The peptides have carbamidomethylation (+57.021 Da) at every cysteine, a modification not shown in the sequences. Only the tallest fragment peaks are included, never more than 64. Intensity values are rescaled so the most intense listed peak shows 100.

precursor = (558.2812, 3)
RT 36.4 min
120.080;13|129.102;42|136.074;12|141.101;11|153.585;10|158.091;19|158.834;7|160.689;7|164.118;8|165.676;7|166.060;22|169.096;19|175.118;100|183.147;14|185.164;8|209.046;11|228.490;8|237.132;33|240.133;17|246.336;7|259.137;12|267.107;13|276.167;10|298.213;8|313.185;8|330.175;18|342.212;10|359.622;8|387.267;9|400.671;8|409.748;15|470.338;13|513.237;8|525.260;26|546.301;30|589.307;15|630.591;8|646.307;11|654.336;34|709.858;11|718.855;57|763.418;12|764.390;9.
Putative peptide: VHETDSADRFLVAGR - 0.90
Mods: none
Chemical formula: C71H113N23O24
Calculated monoisotopic mass: 1671.8329 Da
Error: -6.6 ppm
Precursor neutral mass: 1671.822 Da
Residues whose order the peaks leave open: T4-D5, S6-D8, R9-G14
Annotated peaks: 120.08 immonium F | 158.09 y1-NH3 | 175.12 y1 | 237.13 b2 | 267.11 HE internal | 409.75 y7++ | 525.26 y14+++ | 546.30 y10++ | 654.34 y12++ | 709.86 y13-H2O++ | 718.86 y13++

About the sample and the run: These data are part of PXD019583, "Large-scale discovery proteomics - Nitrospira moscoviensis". The sample material stems from Nitrospira moscoviensis. Conditions of this sample: run type: fraction series; strain: M-1; genome: NZ_CP011801.1; material: cells; medium: NOB mineral salts medium with nitrite; setting: membrane bioreactor, steady state; extract: soluble protein fraction, high pH reversed-phase fractionated; fraction: high pH fraction 4. Digest: trypsin. Instrument for these spectra: Q Exactive.